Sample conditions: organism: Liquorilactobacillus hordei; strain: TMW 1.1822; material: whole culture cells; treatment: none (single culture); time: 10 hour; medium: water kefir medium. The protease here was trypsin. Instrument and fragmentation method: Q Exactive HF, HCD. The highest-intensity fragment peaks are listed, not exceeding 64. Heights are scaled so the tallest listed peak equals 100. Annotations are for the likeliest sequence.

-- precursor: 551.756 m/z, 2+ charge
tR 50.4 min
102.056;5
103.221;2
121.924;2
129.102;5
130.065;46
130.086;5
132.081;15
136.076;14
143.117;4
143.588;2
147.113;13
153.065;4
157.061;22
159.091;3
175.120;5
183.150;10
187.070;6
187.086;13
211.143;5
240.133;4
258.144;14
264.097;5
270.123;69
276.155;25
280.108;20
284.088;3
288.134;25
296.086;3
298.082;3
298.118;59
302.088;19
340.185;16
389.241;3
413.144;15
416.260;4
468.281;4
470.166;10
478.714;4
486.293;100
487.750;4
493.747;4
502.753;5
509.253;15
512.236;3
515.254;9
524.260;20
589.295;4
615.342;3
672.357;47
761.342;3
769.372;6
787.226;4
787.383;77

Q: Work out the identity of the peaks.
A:
mz,ion
147.113,y(1)
276.155,y(2)
389.241,y(3)
486.293,y(4)
615.342,y(5)
672.357,y(6)
787.383,y(7)
129.102,y(1)-H2O
130.086,y(1)-NH3
258.144,y(2)-H2O
468.281,y(4)-H2O
769.372,y(7)-H2O
298.118,b(2)-H2O
413.144,b(3)-H2O
470.166,b(4)-H2O
102.056,a(1)
288.134,a(2)
183.150,internal PI-CO
187.070,internal GE
211.143,internal PI
340.185,internal EPI
159.091,imm. W

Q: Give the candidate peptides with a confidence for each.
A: EWDGEPIEK - 0.99